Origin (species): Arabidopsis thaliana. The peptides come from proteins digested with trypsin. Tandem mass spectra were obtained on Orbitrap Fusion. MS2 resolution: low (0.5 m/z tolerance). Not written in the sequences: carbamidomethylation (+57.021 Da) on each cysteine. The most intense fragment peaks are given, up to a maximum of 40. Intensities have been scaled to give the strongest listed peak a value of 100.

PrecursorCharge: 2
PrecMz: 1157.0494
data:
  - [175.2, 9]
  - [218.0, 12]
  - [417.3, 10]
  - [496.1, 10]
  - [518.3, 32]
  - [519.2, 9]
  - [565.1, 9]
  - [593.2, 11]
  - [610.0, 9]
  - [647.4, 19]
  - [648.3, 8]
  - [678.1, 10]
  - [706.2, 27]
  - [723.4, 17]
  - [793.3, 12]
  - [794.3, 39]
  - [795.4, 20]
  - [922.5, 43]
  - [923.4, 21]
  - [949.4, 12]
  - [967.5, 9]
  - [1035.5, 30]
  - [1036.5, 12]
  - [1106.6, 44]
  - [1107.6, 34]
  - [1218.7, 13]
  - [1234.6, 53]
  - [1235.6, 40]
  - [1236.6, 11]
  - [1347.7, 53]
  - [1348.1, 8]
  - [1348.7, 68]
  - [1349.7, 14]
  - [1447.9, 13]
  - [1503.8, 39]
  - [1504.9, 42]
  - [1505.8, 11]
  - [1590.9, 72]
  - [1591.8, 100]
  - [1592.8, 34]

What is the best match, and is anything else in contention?
GCYDNISGVIQALQFETNQR (confidence 99%)

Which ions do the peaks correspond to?
y1 175.2
y3 417.3
y4 518.3
y5 647.4
y6 794.3
y7 922.5
y8 1035.5
y9 1106.6
y10 1234.6
y11 1347.7
y13 1503.8
y14 1590.9
y17^2+ 967.5
b2 218.0
b4 496.1
b6 723.4
b5-NH3 593.2
b6-NH3 706.2
b7-NH3 793.3
b9-NH3 949.4
y4 isotope 519.2
y5 isotope 648.3
y6 isotope 795.4
y7 isotope 923.4
y8 isotope 1036.5
y9 isotope 1107.6
y10 isotope 1235.6
y13 isotope 1504.9

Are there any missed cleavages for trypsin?
No missed cleavages.

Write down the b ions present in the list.
b2, b4 and b6.

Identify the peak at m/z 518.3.
At m/z 518.3 the ion is y4, which denotes the last 4 residues (TNQR), charge 1+.